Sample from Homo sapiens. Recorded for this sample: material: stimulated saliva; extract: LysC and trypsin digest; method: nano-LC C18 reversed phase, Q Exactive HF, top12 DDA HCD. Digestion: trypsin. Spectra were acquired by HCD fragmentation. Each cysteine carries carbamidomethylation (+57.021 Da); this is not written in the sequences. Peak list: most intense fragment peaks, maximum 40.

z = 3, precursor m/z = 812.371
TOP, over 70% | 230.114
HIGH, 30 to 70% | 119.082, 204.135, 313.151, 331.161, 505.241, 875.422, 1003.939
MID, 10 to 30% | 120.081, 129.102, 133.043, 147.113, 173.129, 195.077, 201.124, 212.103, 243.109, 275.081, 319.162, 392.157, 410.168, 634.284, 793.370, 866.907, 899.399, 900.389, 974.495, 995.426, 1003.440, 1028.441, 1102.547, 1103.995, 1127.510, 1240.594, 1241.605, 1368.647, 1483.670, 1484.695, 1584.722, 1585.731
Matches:
  TQTVCNFTDGALVQ(deam)HQEWDGK	65%
  TQTVCNFTDGALVQHQ(deam)EWDGK	35%
The site of the modification is ambiguous.
Annotated peaks for the leading candidate: imm F 120.081, y1-H2O 129.102, imm C(cam) 133.043, y1 147.113, internal-TV-CO 173.129, internal-TV 201.124, y2 204.135, b2-H2O 212.103, b2 230.114, internal-CN 275.081, b3-H2O 313.151, y3 319.162, b3 331.161, y4 505.241, y5 634.284, y7 899.399, y17^2+ 1003.440, y8 1028.441, y9 1127.510, y10 1240.594, y10 13C 1241.605, y12 1368.647, y13 1483.670, y14 1584.722, y14 13C 1585.731